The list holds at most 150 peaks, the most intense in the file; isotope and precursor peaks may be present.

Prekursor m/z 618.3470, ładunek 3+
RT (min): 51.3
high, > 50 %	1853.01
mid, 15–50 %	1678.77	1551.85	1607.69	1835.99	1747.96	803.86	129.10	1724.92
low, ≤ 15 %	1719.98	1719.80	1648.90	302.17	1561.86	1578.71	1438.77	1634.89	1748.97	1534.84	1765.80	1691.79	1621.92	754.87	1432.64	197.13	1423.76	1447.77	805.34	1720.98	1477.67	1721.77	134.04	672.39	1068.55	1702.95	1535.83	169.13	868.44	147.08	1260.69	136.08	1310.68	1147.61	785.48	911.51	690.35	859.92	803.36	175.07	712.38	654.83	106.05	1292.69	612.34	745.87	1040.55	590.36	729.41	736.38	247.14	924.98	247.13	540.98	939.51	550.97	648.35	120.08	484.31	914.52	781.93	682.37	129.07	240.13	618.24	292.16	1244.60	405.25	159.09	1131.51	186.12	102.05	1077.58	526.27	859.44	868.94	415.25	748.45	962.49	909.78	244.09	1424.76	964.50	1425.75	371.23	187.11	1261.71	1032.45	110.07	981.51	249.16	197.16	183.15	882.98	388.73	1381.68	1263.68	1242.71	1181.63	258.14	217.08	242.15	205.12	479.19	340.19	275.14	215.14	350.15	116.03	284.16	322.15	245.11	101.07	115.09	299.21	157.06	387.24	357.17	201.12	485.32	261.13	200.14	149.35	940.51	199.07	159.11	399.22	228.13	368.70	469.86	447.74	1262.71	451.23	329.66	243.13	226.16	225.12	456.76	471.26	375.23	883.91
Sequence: KYLGKWYEIEKIPVS
Confidence in the match: 0.99
Modifications: none; Theoretical neutral mass: 1852.0135 Da; Cleavages seen: 13 of 14; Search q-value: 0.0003; Protein: Apolipoprotein D (APOD, Q32KY0); Residues: 41-55; Taxon: Bos taurus; Precursor neutral mass: 1852.019 Da
Fragment assignments: 102.05 E immonium | 106.05 y1 | 136.08 Y immonium | 159.09 W immonium | 187.11 y2-H2O | 205.12 y2 | 275.14 b2-NH3 | 284.16 y3-H2O | 292.16 b2 | 299.21 LGK internal | 302.17 y3 | 371.23 IEK internal | 387.24 b3-H2O | 388.73 b6²⁺ | 405.25 b3 | 415.25 y4 | 479.19 WYE internal | 484.31 IEKI internal | 485.32 IEKI internal isotope | 526.27 b8-NH3²⁺ | 590.36 b5 | 612.34 prec-H2O³⁺ | 672.39 y6 | 785.48 y7 | 911.51 a7 | 914.52 y8 | 939.51 b7 | 940.51 b7 isotope | 1040.55 a8 | 1068.55 b8 | 1077.58 y9 | 1181.63 b9 | 1310.68 b10 | 1438.77 b11 | 1534.84 b12-NH3 | 1535.83 b12-NH3 isotope | 1551.85 b12 | 1561.86 y13 | 1648.90 b13 | 1719.98 a14 | 1720.98 a14 isotope | 1724.92 y14 | 1747.96 b14 | 1748.97 b14 isotope | 1853.01 prec

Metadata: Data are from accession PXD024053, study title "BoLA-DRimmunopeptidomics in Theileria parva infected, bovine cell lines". The sample comes from Bos taurus. No protease step here; the peptides were measured undigested.